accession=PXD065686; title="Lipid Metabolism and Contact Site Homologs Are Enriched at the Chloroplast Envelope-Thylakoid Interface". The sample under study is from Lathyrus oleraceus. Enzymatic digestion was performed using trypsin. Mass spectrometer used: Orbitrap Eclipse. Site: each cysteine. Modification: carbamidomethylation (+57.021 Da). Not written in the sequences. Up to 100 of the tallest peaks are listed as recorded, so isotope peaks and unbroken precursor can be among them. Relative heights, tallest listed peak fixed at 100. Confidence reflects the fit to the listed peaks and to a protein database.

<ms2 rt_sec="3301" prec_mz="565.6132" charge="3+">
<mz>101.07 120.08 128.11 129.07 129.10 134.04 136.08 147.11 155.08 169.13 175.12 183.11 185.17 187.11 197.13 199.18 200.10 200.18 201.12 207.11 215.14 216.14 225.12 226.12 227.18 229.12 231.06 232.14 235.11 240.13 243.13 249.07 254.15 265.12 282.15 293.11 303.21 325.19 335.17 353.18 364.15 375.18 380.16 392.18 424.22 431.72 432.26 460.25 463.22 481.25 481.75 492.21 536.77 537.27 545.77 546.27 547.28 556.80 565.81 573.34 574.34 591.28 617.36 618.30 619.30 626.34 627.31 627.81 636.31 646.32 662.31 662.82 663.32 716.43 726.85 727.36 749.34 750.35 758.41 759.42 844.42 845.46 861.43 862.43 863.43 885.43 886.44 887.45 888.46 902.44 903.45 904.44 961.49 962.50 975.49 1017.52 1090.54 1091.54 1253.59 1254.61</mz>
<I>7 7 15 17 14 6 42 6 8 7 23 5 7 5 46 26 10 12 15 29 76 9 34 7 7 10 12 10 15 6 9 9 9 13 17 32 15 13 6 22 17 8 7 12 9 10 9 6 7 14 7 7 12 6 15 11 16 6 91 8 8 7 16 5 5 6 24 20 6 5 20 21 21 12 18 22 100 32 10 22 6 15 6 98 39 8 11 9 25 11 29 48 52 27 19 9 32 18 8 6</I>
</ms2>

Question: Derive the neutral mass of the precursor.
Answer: The calculation (m/z − 1.00728) × 3 returns 1693.818 Da.

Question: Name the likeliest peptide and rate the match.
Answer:
1) EIGAAYEVLSDDEKR: 99%

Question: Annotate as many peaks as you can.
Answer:
- 749.34: y6
- 862.43: y7
- 215.14: a2
- 961.49: y8
- 136.08: imm(Y)
- 863.43: y7 iso1
- 225.12: b2-H2O
- 293.11: int. YE
- 750.35: y6 iso1
- 1090.54: y9
- 207.11: int. AY-CO
- 962.50: y8 iso1
- 627.31: y10++
- 175.12: y1
- 353.18: b4-H2O
- 727.36: y13++ iso1
- 663.32: y11++ iso1
- 662.82: y11++
- 662.31: y5
- 627.81: y10++ iso1
- 726.85: y13++
- 1091.54: y9 iso1
- 364.15: int. AYE
- 129.07: int. GA
- 282.15: b3-H2O
- 547.28: y4
- 545.77: y9++
- 303.21: y2
- 235.11: int. AY
- 201.12: int. LS
- 481.25: y8++
- 265.12: int. YE-CO
- 392.18: int. YEV
- 536.77: y9-H2O++
- 231.06: int. DD
- 546.27: y9++ iso1
- 229.12: int. EV
- 431.72: y7++
- 200.10: int. GAA
- 243.13: b2
- 432.26: y3
- 216.14: a2 iso1
- 424.22: b5-H2O
- 375.18: y6++
- 1253.59: y10
- 463.22: int. AYEV
- 101.07: int. GA-CO
- 481.75: y8++ iso1
- 537.27: y9-H2O++ iso1
- 844.42: y7-H2O
- 1254.61: y10 iso1
- 618.30: y10-H2O++
- 183.11: int. LS-H2O